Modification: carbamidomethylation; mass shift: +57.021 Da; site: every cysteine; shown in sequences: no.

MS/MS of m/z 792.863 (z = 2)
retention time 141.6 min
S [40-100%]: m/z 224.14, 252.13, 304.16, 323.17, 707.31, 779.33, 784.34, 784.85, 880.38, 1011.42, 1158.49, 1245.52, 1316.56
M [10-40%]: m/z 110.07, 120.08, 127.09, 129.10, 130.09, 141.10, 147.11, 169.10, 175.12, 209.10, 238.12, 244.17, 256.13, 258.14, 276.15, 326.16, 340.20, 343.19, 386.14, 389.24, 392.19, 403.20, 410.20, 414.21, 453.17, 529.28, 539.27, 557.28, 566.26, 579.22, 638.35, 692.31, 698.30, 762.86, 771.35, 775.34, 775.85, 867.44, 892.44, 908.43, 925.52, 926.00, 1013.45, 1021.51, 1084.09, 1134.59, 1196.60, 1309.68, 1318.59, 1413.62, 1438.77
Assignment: (+43.01)-KPASFMTSICDER
Estimated confidence: secure, 99%
PTMs: carbamylation on the N-terminus | Chemical formula: C65H105N19O23S2 | Intensity explained: 60% | Backbone bonds with an ion: 11 of 12 | Precursor neutral mass: 1583.711 Da | Residues whose order the peaks leave open: C10-D11
Marked peaks: 120.08 imm. F; 141.10 internal-PA-CO; 169.10 internal-PA; 175.12 y1; 238.12 internal-PAS-H2O; 252.13 b2-NH3; 256.13 internal-PAS; 304.16 y2; 323.17 b3-NH3; 340.20 b3; 403.20 internal-PASF; 410.20 b4-NH3; 557.28 b5-NH3; 579.22 y4; 692.31 y5; 698.30 y12-H2O^2+; 707.31 y12^2+; 779.33 y6; 784.34 precursor-NH3^2+; 784.85 precursor-NH3^2+ isotope; 880.38 y7; 1011.42 y8; 1158.49 y9; 1245.52 y10; 1316.56 y11; 1413.62 y12

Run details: Sample from Homo sapiens. Experimental condition: strain: LoVo. Peptides were generated by digestion with trypsin. The peptide ions were fragmented by HCD.